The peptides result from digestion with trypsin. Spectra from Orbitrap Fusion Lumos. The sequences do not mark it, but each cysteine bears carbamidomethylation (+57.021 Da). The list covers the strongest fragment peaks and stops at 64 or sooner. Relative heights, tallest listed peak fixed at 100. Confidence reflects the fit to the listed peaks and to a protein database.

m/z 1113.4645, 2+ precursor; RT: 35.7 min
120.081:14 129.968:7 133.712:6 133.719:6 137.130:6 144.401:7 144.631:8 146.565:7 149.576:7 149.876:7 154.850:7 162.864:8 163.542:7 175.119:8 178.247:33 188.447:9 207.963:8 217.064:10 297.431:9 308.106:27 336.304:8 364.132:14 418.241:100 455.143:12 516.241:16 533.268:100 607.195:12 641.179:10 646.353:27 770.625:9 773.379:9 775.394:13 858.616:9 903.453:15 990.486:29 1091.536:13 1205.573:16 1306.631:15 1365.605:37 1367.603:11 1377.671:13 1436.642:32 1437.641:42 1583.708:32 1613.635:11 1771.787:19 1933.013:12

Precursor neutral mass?
2224.914 Da = 2 × (m/z − 1.00728).

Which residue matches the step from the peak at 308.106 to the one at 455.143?
The observed gap, 147.037, agrees with the residue mass of methionine (M) with oxidation, 147.035.

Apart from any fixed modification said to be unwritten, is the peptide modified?
Yes, specifically oxidation on M3 and deamidation on N15.

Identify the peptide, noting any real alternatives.
FCM[Oxidation]STFACNTSQEIN[Deamidated]GVSR, secure, 99%

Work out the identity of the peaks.
418.241 [y4], 533.268 [y5], 1437.641 [y13 M+1], 1365.605 [y12], 1436.642 [y13], 1583.708 [y14], 990.486 [y9], 308.106 [b2], 646.353 [y6], 1771.787 [y16], 516.241 [y5-NH3], 1205.573 [y11], 903.453 [y8], 120.081 [Imm-F], 775.394 [y7], 1091.536 [y10], 455.143 [b3], 175.119 [y1]

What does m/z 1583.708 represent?
m/z 1583.708 is due to y14, that is, the last 14 residues (FACNTSQEINGVSR), charge 1+.

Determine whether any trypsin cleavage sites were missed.
No.

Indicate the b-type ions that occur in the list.
b2 and b3.

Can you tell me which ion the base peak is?
It is y4 at m/z 418.241: the last 4 residues (GVSR), charge 1+.